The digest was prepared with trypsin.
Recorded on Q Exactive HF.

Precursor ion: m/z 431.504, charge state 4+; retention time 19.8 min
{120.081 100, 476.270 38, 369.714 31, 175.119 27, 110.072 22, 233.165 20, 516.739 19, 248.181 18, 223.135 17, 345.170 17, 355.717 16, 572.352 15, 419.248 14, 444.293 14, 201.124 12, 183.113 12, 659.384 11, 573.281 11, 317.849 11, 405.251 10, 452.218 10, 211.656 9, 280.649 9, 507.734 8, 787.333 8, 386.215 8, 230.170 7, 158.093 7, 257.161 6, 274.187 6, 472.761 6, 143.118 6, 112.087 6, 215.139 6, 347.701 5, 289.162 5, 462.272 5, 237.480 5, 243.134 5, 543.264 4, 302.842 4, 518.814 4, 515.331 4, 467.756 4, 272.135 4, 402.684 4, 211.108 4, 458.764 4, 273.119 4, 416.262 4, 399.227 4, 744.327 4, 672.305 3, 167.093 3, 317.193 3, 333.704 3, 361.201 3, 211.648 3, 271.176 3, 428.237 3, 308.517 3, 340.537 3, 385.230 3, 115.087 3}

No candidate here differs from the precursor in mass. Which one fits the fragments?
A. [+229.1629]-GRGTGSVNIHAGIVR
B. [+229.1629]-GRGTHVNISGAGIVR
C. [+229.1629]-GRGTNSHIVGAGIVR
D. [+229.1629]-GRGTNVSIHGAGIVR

Option B.

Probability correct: 99%
Annotated peaks: imm. H 110.072, imm. R-NH3 112.087, y1-NH3 158.093, y1 175.119, whole tag 230.170, y2-NH3 257.161, int SGAG 273.119, y2 274.187, b7+++ 317.849, b5-NH3++ 361.201, b5++ 369.714, b6++ 419.248, y4 444.293, b7-NH3++ 467.756, b7++ 476.270, y5 515.331, y6 572.352, y7 659.384